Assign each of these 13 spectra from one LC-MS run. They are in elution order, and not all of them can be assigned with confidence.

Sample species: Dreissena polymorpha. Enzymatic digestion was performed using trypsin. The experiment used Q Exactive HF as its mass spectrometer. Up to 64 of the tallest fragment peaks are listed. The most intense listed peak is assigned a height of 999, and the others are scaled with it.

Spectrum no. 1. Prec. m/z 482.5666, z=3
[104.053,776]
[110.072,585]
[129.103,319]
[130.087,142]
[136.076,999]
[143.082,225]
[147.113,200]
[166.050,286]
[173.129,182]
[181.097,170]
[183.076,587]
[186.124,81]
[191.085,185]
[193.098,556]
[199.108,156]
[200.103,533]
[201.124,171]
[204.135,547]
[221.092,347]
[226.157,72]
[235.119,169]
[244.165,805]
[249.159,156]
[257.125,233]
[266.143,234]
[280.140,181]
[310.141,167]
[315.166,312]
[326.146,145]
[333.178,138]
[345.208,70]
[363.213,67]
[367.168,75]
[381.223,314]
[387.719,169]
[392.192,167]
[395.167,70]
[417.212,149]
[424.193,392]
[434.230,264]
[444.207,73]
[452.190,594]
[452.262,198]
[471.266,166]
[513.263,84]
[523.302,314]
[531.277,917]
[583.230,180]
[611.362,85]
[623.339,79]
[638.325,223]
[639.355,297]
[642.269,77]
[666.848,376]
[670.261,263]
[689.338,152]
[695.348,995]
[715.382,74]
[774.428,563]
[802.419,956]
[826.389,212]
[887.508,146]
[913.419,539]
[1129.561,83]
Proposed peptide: AQGYISMGDAAHPK [almost certain]
Protein match: Uncharacterized protein (DPMN_121836, A0A9D4GNJ1)
Residues whose order the peaks leave open: A1-Q2, Y4-I5
Peaks accounted for:
147.113,y1+
244.165,y2+
381.223,y3+
452.262,y4+
523.302,y5+
638.325,y6+
695.348,y7+
826.389,y8+
913.419,y9+
200.103,b2+
257.125,b3+
129.103,y1-H2O+
130.087,y1-NH3+
226.157,y2-H2O+
363.213,y3-H2O+
183.076,b2-NH3+
143.082,internal-AA
173.129,internal-IS-CO
193.098,internal-GY-CO
201.124,internal-IS
221.092,internal-GY
235.119,internal-HP
280.140,internal-AAH
395.167,internal-DAAH
104.053,immonium M
110.072,immonium H
136.076,immonium Y

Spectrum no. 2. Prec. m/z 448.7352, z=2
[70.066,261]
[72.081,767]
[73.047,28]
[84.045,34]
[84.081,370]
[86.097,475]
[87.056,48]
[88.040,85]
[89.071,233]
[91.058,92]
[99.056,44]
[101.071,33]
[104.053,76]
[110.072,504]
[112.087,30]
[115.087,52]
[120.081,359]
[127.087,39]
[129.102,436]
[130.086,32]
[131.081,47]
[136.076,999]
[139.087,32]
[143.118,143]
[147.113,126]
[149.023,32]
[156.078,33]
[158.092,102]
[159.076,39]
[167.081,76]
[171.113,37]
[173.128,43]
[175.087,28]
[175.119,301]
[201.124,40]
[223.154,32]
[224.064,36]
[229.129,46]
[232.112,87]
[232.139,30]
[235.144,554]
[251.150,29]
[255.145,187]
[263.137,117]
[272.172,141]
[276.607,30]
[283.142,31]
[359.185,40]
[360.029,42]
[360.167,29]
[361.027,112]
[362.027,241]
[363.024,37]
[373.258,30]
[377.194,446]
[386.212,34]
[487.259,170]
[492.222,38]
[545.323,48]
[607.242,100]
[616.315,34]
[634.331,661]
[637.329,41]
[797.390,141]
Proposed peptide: VYFTNPR [almost certain]
Protein match: Uncharacterized protein (DPMN_118122, A0A9D4JN80)
Residues whose order the peaks leave open: none
Peaks accounted for:
175.119,y1+
272.172,y2+
386.212,y3+
487.259,y4+
634.331,y5+
797.390,y6+
263.137,b2+
158.092,y1-NH3+
255.145,y2-NH3+
616.315,y5-H2O+
235.144,a2+
70.066,immonium P
72.081,immonium V
87.056,immonium N
112.087,immonium R-NH3
120.081,immonium F
136.076,immonium Y

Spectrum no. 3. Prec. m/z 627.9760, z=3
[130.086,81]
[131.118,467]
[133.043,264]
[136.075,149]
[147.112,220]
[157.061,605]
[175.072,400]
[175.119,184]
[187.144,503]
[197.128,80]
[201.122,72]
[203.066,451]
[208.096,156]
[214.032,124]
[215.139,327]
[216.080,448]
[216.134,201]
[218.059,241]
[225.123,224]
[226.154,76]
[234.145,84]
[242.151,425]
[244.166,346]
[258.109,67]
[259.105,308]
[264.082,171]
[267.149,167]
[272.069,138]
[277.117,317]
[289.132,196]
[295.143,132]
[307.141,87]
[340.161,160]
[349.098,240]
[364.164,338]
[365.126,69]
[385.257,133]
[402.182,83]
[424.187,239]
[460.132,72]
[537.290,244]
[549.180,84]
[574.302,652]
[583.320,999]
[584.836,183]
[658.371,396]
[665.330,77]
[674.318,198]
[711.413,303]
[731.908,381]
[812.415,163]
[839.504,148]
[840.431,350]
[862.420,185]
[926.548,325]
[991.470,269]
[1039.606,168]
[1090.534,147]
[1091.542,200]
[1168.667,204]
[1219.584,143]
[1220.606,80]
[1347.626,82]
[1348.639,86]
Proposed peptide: SDGC(+57.02)FFEISKKPGANPK [almost certain]
Protein match: beta-N-acetylhexosaminidase (DPMN_001001, A0A9D4MGY9)
Residues whose order the peaks leave open: S1-D2, G3-C4, E7-I8, P12-N15
Peaks accounted for:
147.112,y1+
244.166,y2+
583.320,y6+
711.413,y7+
839.504,y8+
926.548,y9+
1168.667,y11+
584.836,y11++
658.371,y12++
731.908,y13++
840.431,y15++
203.066,b2+
130.086,y1-NH3+
226.154,y2-H2O+
549.180,b5-H2O+
175.072,a2+
340.161,internal-PGAN
365.126,internal-GC(+57.02)F
424.187,internal-FFE
133.043,immonium C(cam)
Probably co-isolated: LQC(+57.02)MGAEVEC(+57.02)KPIGC(+57.02)K [z=3] - b2+ 242.151, y2+ 307.141, y3+ 364.164, b3+ 402.182, y5+ 574.302, y7+ 862.420, y8+ 991.470, y9+ 1090.534, y10+ 1219.584

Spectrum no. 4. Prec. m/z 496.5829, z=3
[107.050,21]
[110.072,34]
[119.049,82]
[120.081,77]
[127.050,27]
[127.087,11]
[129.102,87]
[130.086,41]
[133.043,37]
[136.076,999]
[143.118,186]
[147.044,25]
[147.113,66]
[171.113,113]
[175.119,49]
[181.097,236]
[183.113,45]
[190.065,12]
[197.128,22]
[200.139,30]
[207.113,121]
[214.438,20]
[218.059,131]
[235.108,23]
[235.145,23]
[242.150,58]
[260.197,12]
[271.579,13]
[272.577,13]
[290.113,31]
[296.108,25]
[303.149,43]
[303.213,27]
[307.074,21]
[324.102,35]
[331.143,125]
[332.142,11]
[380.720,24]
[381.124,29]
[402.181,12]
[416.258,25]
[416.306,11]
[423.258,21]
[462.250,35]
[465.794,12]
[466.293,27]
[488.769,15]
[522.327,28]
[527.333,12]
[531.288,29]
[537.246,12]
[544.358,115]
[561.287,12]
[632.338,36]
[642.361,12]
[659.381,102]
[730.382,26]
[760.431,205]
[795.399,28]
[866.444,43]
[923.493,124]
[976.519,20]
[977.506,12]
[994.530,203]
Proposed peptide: no confident match

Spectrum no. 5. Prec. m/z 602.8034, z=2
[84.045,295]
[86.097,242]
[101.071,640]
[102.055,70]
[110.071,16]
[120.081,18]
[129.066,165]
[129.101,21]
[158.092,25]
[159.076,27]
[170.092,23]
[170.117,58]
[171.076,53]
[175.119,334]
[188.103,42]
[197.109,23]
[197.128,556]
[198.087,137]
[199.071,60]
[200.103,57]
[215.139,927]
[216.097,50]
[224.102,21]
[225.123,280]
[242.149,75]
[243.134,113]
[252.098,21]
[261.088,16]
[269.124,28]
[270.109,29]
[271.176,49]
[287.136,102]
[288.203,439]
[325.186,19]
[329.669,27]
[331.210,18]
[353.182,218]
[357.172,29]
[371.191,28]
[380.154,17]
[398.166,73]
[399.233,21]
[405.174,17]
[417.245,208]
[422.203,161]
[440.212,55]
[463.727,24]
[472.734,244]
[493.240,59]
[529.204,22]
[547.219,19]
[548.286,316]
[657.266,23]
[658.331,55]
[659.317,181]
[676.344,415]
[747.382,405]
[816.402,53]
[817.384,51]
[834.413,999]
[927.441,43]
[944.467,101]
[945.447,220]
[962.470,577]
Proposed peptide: EIQSAQMEIR [almost certain]
Protein match: Peptidoglycan-recognition protein (DPMN_056893, A0A9D4CSJ6)
Residues whose order the peaks leave open: E1-I2
Peaks accounted for:
175.119,y1+
288.203,y2+
417.245,y3+
548.286,y4+
676.344,y5+
747.382,y6+
834.413,y7+
962.470,y8+
243.134,b2+
371.191,b3+
158.092,y1-NH3+
271.176,y2-NH3+
399.233,y3-H2O+
658.331,y5-H2O+
659.317,y5-NH3+
329.669,y5-H2O++
816.402,y7-H2O+
817.384,y7-NH3+
944.467,y8-H2O+
945.447,y8-NH3+
472.734,y8-H2O++
225.123,b2-H2O+
353.182,b3-H2O+
440.212,b4-H2O+
102.055,a1+
215.139,a2+
159.076,internal-SA
188.103,internal-QS-CO
198.087,internal-QS-H2O
200.103,internal-AQ
216.097,internal-QS
242.149,internal-IQ
261.088,internal-ME
269.124,internal-QSA-H2O
287.136,internal-QSA
84.045,immonium E-H2O
86.097,immonium L/I
101.071,immonium Q

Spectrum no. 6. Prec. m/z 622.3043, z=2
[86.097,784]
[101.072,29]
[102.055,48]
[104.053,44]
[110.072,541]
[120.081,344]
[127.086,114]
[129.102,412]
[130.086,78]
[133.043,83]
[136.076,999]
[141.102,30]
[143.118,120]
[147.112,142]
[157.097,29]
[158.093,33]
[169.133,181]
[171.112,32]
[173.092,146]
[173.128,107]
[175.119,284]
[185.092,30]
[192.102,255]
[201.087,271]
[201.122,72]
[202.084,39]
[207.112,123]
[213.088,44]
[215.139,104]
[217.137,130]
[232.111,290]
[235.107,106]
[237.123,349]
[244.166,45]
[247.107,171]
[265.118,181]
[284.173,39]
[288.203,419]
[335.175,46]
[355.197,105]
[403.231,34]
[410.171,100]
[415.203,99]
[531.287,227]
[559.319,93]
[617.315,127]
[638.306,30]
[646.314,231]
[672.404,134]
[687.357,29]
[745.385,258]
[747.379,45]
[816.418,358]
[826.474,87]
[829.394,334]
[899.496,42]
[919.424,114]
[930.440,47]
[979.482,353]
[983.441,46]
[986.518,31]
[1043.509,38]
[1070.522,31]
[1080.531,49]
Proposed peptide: YTYAVDQDLR [almost certain]
Protein match: Di-N-acetylchitobiase (DPMN_062221, A0A9D4HJ44)
Residues whose order the peaks leave open: none
Peaks accounted for:
175.119,y1+
288.203,y2+
403.231,y3+
531.287,y4+
646.314,y5+
745.385,y6+
816.418,y7+
979.482,y8+
1080.531,y9+
265.118,b2+
158.093,y1-NH3+
247.107,b2-H2O+
410.171,b3-H2O+
237.123,a2+
143.118,internal-AV-CO
171.112,internal-AV
207.112,internal-YA-CO
235.107,internal-YA
86.097,immonium L/I
101.072,immonium Q
136.076,immonium Y

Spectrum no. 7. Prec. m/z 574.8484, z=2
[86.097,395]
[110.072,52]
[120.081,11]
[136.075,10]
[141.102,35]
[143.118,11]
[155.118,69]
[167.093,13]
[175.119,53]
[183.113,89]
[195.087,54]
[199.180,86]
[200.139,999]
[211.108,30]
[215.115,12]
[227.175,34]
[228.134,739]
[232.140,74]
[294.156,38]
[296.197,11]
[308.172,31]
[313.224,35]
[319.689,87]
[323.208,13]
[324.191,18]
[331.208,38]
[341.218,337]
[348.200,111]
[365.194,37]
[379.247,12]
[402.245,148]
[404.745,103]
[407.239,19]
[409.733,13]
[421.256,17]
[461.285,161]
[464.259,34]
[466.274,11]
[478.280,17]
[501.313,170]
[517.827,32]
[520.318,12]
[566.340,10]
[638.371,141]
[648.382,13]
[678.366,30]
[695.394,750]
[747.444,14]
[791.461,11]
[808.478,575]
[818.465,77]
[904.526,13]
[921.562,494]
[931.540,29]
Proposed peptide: NILLGHVAVGR [almost certain]
Residues whose order the peaks leave open: none
Peaks accounted for:
175.119,y1+
232.140,y2+
331.208,y3+
402.245,y4+
501.313,y5+
638.371,y6+
319.689,y6++
695.394,y7+
348.200,y7++
808.478,y8+
404.745,y8++
921.562,y9+
461.285,y9++
517.827,y10++
228.134,b2+
341.218,b3+
648.382,b6+
747.444,b7+
215.115,y2-NH3+
678.366,y7-NH3+
904.526,y9-NH3+
211.108,b2-NH3+
323.208,b3-H2O+
324.191,b3-NH3+
200.139,a2+
313.224,a3+
566.340,precursor-NH3++
167.093,internal-GH-CO
195.087,internal-GH
199.180,internal-IL-CO
227.175,internal-IL
294.156,internal-GHV
308.172,internal-LGH
365.194,internal-GHVA
407.239,internal-LGHV
421.256,internal-LLGH
86.097,immonium L/I
110.072,immonium H

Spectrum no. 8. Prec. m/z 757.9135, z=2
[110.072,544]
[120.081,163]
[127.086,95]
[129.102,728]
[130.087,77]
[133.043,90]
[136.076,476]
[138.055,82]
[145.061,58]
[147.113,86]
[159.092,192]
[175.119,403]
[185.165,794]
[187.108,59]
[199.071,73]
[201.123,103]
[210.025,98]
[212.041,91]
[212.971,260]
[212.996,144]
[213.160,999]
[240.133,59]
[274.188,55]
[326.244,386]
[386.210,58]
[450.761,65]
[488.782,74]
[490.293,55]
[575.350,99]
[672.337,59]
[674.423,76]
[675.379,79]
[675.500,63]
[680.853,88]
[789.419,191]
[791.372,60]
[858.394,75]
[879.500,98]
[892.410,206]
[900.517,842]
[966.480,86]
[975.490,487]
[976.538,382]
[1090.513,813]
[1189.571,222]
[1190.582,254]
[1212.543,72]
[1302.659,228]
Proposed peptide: LVLVDGENGQTITR [almost certain]
Residues whose order the peaks leave open: L1-V2, G6-E7, G9-Q10, T11-T13
Peaks accounted for:
175.119,y1+
490.293,y4+
675.379,y6+
789.419,y7+
975.490,y9+
1090.513,y10+
1189.571,y11+
1302.659,y12+
213.160,b2+
326.244,b3+
386.210,y7-H2O++
185.165,a2+
1190.582,y11+ isotope

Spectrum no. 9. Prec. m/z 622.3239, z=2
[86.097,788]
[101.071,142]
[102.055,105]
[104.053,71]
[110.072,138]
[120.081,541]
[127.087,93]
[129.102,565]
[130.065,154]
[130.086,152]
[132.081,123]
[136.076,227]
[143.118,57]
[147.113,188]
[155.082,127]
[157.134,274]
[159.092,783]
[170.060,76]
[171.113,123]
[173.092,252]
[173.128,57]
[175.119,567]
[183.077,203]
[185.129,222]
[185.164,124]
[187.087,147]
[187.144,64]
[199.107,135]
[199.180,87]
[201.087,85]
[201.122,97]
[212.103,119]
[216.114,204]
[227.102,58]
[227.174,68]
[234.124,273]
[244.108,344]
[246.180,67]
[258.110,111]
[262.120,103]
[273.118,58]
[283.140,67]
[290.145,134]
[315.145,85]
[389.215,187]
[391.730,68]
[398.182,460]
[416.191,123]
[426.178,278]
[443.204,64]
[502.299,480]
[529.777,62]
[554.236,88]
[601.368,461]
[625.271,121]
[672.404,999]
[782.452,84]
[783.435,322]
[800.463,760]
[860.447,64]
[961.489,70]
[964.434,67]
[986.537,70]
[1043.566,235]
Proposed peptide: EAGWQAVLVDR [almost certain]
Protein match: Enolase-phosphatase E1 (DPMN_088339, A0A9D4QWB2)
Residues whose order the peaks leave open: E1-A2
Peaks accounted for:
175.119,y1+
290.145,y2+
389.215,y3+
502.299,y4+
601.368,y5+
672.404,y6+
800.463,y7+
986.537,y8+
1043.566,y9+
201.087,b2+
258.110,b3+
273.118,y2-NH3+
782.452,y7-H2O+
783.435,y7-NH3+
391.730,y7-H2O++
183.077,b2-H2O+
426.178,b4-H2O+
554.236,b5-H2O+
625.271,b6-H2O+
102.055,a1+
173.092,a2+
143.118,internal-AV-CO
171.113,internal-AV
216.114,internal-GW-CO
244.108,internal-GW
315.145,internal-WQ
443.204,internal-AGWQ
86.097,immonium L/I
101.071,immonium Q
159.092,immonium W

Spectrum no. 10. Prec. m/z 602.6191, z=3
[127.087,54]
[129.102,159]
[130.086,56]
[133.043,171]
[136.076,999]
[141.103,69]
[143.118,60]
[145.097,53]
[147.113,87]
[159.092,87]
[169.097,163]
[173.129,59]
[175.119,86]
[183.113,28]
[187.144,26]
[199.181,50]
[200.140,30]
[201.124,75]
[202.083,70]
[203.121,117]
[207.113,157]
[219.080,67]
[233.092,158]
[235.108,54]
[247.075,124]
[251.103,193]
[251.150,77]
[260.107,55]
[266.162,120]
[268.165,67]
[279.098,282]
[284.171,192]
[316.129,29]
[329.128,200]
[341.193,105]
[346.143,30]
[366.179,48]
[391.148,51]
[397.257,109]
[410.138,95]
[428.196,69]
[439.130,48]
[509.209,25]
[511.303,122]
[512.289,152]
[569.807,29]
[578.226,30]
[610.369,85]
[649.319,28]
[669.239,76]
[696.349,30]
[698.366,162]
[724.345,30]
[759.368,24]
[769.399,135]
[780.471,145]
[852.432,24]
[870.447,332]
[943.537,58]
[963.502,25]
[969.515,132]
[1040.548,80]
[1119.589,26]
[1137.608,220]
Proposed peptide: YDMVC(+57.02)PAVTAWDLHK [almost certain]
Protein match: Proline iminopeptidase (DPMN_057837, A0A9D4HFD0)
Residues whose order the peaks leave open: Y1-D2
Peaks accounted for:
147.113,y1+
284.171,y2+
397.257,y3+
512.289,y4+
698.366,y5+
769.399,y6+
870.447,y7+
969.515,y8+
1040.548,y9+
1137.608,y10+
649.319,y11++
279.098,b2+
410.138,b3+
509.209,b4+
669.239,b5+
129.102,y1-H2O+
130.086,y1-NH3+
266.162,y2-H2O+
852.432,y7-H2O+
1119.589,y10-H2O+
251.103,a2+
141.103,internal-PA-CO
169.097,internal-PA
173.129,internal-VT-CO
183.113,internal-VT-H2O
201.124,internal-VT
219.080,internal-DM-CO
247.075,internal-DM
251.150,internal-LH
260.107,internal-VC(+57.02)
268.165,internal-PAV
329.128,internal-C(+57.02)PA
346.143,internal-DMV
366.179,internal-DLH
391.148,internal-MVC(+57.02)
428.196,internal-VC(+57.02)PA
133.043,immonium C(cam)
136.076,immonium Y
159.092,immonium W

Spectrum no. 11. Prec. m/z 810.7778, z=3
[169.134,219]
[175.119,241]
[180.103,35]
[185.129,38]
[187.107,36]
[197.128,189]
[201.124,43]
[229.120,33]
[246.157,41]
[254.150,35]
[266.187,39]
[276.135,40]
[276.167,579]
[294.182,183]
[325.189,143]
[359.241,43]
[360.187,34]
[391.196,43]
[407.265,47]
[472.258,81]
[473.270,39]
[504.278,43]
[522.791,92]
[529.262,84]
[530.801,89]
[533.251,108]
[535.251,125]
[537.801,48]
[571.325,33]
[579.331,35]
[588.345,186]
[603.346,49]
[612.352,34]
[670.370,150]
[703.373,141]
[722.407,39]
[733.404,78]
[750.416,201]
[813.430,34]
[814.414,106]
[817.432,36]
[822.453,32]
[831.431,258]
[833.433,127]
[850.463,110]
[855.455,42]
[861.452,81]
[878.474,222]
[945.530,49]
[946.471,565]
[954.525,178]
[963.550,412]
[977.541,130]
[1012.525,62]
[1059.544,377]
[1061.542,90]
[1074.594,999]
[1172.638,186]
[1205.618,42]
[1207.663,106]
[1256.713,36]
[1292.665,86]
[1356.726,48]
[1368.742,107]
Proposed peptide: VSGDGIKPTVLASMPVQFVIDTR [almost certain]
Protein match: Uncharacterized protein (DPMN_118122, A0A9D4JN80)
Residues whose order the peaks leave open: V1-S2, G3-I6, K7-T9, L11-A12, S13-M14
Peaks accounted for:
175.119,y1+
276.167,y2+
391.196,y3+
504.278,y4+
603.346,y5+
750.416,y6+
878.474,y7+
977.541,y8+
1074.594,y9+
537.801,y9++
1292.665,y11+
187.107,b2+
529.262,b6+
855.455,b9+
954.525,b10+
1356.726,b14+
861.452,y7-NH3+
1207.663,b13-H2O+
325.189,internal-PVQ
472.258,internal-PVQF
571.325,internal-PVQFV

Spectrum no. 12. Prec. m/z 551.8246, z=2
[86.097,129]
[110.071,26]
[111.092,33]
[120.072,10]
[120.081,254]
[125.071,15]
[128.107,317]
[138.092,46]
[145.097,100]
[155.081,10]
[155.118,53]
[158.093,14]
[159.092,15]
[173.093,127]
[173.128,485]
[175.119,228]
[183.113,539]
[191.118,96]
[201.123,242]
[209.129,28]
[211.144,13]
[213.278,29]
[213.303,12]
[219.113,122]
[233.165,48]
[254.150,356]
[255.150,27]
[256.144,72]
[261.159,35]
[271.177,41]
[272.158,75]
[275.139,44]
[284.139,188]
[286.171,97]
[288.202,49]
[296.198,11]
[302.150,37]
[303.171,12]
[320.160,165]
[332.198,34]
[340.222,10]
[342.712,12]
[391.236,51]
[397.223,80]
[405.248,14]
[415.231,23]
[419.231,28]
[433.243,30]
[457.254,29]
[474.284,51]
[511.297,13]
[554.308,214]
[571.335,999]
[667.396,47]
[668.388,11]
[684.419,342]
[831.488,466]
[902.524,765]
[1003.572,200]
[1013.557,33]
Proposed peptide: VTAFLPWIR [almost certain]
Protein match: Peptidase S1 domain-containing protein (DPMN_026703, A0A9D4RDS5)
Residues whose order the peaks leave open: none
Peaks accounted for:
175.119,y1+
288.202,y2+
474.284,y3+
571.335,y4+
286.171,y4++
684.419,y5+
342.712,y5++
831.488,y6+
902.524,y7+
1003.572,y8+
201.123,b2+
272.158,b3+
419.231,b4+
158.093,y1-NH3+
271.177,y2-NH3+
457.254,y3-NH3+
554.308,y4-NH3+
667.396,y5-NH3+
183.113,b2-H2O+
254.150,b3-H2O+
173.128,a2+
391.236,a4+
145.097,internal-TA-CO
155.081,internal-TA-H2O
173.093,internal-TA
191.118,internal-AF-CO
211.144,internal-LP
219.113,internal-AF
233.165,internal-FL-CO
256.144,internal-PW-CO
261.159,internal-FL
284.139,internal-PW
302.150,internal-TAF-H2O
320.160,internal-TAF
332.198,internal-AFL
397.223,internal-LPW
433.243,internal-TAFL
86.097,immonium L/I
120.081,immonium F
159.092,immonium W

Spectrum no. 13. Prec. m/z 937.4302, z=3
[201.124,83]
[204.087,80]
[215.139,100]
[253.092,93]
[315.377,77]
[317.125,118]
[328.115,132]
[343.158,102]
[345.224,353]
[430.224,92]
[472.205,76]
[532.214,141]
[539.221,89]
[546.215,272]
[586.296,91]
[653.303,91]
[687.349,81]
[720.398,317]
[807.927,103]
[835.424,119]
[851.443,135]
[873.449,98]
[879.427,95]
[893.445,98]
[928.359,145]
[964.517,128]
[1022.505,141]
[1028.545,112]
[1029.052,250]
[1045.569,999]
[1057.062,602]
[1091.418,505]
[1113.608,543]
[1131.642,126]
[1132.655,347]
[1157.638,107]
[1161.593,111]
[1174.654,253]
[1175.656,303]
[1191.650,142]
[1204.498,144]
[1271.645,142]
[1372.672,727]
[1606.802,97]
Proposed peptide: SC(+57.02)DSHINNYIYAPDDPLDFIDAVR [highly likely]
Protein match: Sema domain-containing protein (DPMN_000298, A0A9D4MFJ9)
Residues whose order the peaks leave open: S1-N8, Y11-A12, P13-D15, P16-L17, F19-D21, A22-R24
Peaks accounted for:
345.224,y3+
720.398,y6+
835.424,y7+
1045.569,y9+
1372.672,y12+
1606.802,y14+
928.359,b8+
1091.418,b9+
546.215,b9++
1204.498,b10+
1028.545,y9-NH3+
851.443,y15-H2O++
328.115,internal-PDD